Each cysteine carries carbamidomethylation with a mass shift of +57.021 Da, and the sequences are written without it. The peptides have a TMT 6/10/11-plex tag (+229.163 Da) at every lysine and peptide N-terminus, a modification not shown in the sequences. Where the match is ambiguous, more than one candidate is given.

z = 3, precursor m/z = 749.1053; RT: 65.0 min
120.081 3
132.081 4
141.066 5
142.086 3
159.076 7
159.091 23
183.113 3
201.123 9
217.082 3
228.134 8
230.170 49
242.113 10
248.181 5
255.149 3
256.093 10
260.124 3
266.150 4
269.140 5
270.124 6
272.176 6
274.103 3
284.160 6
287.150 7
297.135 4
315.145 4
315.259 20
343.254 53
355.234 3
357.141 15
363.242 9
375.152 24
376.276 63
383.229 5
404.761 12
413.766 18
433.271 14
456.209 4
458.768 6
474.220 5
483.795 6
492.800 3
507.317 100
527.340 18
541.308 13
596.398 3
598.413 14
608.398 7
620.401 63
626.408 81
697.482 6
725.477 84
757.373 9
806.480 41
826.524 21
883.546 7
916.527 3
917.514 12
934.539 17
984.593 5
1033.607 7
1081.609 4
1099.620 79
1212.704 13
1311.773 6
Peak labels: 507.317 y2, 725.477 b5, 626.408 b4, 1099.620 b9, 376.276 y1, 620.401 y3, 343.254 b1, 230.170 cleaved tag, 806.480 y4, 375.152 int TGTD, 159.091 imm(W), 826.524 b6, 315.259 a1, 527.340 b3, 934.539 y5, 598.413 a4, 1212.704 b10, 917.514 y5-17, 242.113 int TGT-18, 256.093 int GTD-18, 201.123 int VT, 228.134 int VQ, 1033.607 y6, 159.076 int TG, 883.546 b7, 287.150 int QW-28, 608.398 b4-18, 1311.773 b11, 284.160 int PSV, 697.482 a5, 984.593 b8, 141.066 int TG-18, 383.229 int PSVV, 315.145 int QW, 266.150 int PSV-18, 1081.609 b9-18, 274.103 int GTD, 260.124 int TGT, 183.113 int VT-18, 217.082 int TD
What it could be:
1. IPSVVTGTDIVQWLMK (prob. 99%)
Molecular formula: C98[13C]8H175N21[15N]2O27S; Theoretical neutral mass: 2244.2958 Da; Share of listed intensity explained: 85%; Bond coverage: 14 of 15; Observed mass: 2244.294 Da; Order not fixed by the main ion series: P2-S3

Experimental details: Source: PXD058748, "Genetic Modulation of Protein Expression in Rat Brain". Taxon: Rattus norvegicus. Conditions of this sample: material: whole brain. enzyme=trypsin. Peptides were fragmented with HCD and the spectra were recorded on Orbitrap Fusion.